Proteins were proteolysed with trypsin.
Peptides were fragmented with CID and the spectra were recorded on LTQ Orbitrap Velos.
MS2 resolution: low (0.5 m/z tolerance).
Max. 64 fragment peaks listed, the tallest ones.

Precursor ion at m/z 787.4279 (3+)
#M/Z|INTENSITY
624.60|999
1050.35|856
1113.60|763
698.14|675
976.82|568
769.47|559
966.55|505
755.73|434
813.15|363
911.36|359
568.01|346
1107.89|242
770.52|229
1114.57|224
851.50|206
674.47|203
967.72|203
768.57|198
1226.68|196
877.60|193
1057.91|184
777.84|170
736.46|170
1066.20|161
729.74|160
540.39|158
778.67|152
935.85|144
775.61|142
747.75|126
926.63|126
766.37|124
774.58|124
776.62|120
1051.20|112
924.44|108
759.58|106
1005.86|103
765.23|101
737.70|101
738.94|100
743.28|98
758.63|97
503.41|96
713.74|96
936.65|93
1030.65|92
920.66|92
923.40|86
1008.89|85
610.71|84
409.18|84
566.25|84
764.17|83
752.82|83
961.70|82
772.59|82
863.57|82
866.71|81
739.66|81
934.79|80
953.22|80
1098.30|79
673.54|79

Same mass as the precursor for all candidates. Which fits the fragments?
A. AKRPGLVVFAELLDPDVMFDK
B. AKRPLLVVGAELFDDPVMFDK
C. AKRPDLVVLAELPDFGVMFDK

(B)

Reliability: near certain
Identified fragments: y3 at 409.18 | b10²⁺ at 503.41 | y4 at 540.39 | b11²⁺ at 568.01 | b12²⁺ at 624.60 | b13²⁺ at 698.14 | y6 at 736.46 | b14²⁺ at 755.73 | b15²⁺ at 813.15 | y7 at 851.50 | b8 at 877.60 | b17²⁺ at 911.36 | b9 at 934.79 | y8 at 966.55 | y8 iso1 at 967.72 | b18²⁺ at 976.82 | b19²⁺ at 1050.35 | b20²⁺ at 1107.89 | y9 at 1113.60 | y9 iso1 at 1114.57 | y10 at 1226.68